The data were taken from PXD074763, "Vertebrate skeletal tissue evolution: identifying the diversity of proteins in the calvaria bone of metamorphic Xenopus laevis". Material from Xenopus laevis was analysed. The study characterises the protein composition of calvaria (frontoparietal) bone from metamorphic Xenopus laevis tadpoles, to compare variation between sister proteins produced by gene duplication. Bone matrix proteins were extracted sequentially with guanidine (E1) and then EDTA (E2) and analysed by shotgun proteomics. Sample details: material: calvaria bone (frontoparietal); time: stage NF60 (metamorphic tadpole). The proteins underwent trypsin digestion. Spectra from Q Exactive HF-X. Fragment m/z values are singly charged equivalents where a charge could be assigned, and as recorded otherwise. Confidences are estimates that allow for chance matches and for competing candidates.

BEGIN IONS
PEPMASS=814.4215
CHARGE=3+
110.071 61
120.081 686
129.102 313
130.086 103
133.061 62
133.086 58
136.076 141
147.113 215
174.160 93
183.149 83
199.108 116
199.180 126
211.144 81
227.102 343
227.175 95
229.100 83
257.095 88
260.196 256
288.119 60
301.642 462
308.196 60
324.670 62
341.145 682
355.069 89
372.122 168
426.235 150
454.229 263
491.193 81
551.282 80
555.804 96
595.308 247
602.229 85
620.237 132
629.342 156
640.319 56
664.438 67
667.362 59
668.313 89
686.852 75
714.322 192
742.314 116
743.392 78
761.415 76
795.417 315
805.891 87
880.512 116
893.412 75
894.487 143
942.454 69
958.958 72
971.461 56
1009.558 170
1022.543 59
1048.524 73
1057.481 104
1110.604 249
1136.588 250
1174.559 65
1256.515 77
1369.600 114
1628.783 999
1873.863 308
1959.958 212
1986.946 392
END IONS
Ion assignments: y5 (667.362) | y6 (795.417) | y7 (894.487) | y8 (1022.543) | y9 (1136.588) | b2 (227.175) | a2 (199.180) | immonium F (120.081) | immonium Y (136.076)
Top hit: LLSYVDTQGNTINQVQMTFLR
Confidence: 90%
Competing matches: none found
Calculated monoisotopic mass: 2440.2420 Da | Intensity explained: 18% | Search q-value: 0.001